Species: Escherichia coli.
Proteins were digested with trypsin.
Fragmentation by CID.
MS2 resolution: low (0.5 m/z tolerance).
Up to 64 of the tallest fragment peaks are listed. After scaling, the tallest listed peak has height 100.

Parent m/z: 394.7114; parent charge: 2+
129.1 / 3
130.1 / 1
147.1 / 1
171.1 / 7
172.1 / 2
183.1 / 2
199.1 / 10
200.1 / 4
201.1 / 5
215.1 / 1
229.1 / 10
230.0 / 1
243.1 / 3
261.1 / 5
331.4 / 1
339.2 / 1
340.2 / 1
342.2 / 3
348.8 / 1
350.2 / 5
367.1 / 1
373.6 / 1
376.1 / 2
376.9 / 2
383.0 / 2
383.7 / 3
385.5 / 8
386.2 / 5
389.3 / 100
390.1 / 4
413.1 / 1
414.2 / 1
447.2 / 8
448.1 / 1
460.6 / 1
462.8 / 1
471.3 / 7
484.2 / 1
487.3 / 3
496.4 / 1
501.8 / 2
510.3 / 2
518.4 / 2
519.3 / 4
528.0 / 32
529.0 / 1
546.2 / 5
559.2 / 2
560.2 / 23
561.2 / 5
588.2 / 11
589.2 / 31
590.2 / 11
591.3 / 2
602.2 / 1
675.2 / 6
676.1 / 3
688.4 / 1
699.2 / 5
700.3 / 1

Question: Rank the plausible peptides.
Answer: IDIADNK (very strong, 99%)

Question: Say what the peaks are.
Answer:
* 261.1 = y2
* 376.1 = y3
* 447.2 = y4
* 560.2 = y5
* 675.2 = y6
* 229.1 = b2
* 342.2 = b3
* 129.1 = y1-18
* 243.1 = y2-18
* 510.3 = b5-18
* 201.1 = a2
* 448.1 = y4+i
* 561.2 = y5+i
* 676.1 = y6+i

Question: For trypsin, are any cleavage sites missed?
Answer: The peptide contains none.

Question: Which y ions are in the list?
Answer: y2, y3, y4, y5 and y6.